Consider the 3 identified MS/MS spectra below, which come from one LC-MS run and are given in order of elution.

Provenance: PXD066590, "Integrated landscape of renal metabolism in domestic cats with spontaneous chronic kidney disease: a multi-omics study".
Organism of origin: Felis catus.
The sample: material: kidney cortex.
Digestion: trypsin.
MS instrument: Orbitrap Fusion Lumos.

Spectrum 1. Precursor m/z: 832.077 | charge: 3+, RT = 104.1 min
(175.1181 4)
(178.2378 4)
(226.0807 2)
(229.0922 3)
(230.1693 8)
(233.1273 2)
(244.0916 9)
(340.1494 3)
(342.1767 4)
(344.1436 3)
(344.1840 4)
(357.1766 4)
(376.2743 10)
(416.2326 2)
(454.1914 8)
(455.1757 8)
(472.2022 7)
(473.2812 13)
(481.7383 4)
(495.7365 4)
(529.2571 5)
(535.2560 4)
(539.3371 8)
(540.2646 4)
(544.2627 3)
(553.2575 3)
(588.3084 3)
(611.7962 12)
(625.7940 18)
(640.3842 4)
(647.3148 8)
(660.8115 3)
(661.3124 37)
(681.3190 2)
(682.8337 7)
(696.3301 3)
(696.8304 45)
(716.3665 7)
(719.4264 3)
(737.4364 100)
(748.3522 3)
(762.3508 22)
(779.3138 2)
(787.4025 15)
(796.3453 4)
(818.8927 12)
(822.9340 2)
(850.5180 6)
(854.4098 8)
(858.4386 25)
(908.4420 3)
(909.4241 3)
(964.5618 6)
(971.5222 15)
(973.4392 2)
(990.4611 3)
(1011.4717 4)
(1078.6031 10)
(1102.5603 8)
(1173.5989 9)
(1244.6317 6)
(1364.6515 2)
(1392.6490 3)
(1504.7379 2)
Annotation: 175.1181 y1; 473.2812 y4; 588.3084 y5; 716.3665 y6; 787.4025 y7; 858.4386 y8; 971.5222 y9; 1102.5603 y10; 1173.5989 y11; 1244.6317 y12; 416.2326 b2; 344.1840 b4^2; 990.4611 b7; 495.7365 b7^2; 544.2627 b8^2; 625.7940 b9^2; 661.3124 b10^2; 1392.6490 b11; 696.8304 b11^2; 762.3508 b12^2; 818.8927 b13^2; 854.4098 b14^2; 1011.4717 b17^2; 973.4392 b7-NH3; 535.2560 b8-H2O^2; 1364.6515 a11; 244.0916 internal QD; 647.3148 internal PYAAML; 230.1693 intact tag
Peptide call: [TMT6plex]-ADRDESSPYAAMLAAQDVAQR
ID confidence: 99%
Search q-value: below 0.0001 | From protein: Ribosomal protein S14 (RPS14, A0ABI7YH48)

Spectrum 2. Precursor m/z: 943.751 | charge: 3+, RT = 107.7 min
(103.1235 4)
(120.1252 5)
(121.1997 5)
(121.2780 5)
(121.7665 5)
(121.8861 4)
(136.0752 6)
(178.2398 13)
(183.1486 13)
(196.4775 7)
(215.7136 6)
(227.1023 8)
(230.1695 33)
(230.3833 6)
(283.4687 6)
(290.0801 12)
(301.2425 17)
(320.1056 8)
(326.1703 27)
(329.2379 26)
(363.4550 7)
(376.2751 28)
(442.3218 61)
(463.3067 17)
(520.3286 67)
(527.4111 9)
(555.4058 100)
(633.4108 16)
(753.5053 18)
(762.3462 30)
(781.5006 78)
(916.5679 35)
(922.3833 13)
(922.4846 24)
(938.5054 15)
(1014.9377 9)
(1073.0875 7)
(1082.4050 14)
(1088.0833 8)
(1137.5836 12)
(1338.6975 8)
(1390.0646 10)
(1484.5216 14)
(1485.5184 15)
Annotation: 376.2751 y1; 463.3067 y2; 520.3286 y3; 633.4108 y4; 922.4846 y6; 762.3462 b5; 922.3833 b6; 1082.4050 b7; 326.1703 internal DPI; 230.1695 intact tag
Peptide call: [TMT6plex]-DNSTDC[Carbamidomethyl]C[Carbamidomethyl]GDNDPIDVC[Carbamidomethyl]EIGSK[TMT6plex]
ID confidence: 90%
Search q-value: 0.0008 | From protein: inorganic diphosphatase (PPA2, A0ABI7ZF46)

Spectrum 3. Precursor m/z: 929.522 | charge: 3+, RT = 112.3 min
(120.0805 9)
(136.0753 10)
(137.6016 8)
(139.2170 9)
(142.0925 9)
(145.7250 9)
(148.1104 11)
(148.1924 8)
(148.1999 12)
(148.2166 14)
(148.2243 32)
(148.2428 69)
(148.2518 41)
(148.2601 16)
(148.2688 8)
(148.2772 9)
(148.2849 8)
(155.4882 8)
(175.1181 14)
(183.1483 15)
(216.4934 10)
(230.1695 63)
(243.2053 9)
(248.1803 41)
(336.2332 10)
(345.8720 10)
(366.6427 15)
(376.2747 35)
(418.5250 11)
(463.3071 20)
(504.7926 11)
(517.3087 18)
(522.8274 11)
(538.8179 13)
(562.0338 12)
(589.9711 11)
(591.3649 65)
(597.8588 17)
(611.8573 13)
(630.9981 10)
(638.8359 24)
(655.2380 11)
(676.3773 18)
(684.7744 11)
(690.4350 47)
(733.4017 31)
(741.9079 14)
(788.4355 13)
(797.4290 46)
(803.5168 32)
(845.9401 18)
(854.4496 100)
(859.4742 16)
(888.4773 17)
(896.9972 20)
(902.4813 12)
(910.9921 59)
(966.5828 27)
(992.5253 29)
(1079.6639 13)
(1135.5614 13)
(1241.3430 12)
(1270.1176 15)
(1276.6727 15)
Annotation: 376.2747 y1; 463.3071 y2; 591.3649 y4; 690.4350 y5; 803.5168 y6; 966.5828 y7; 1079.6639 y8; 504.7926 b4^2; 611.8573 b6^2; 676.3773 b7^2; 733.4017 b8^2; 797.4290 b9^2; 854.4496 b10^2; 910.9921 b11^2; 992.5253 b12^2; 845.9401 b10-NH3^2; 902.4813 b11-NH3^2; 136.0753 Y immonium; 230.1695 intact tag
Peptide call: [TMT6plex]-YEK[TMT6plex]ETLENQNLYLVGASK[TMT6plex]
ID confidence: 99%
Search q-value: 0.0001 | From protein: Anoctamin (ANO10, A0ABI7WDH8)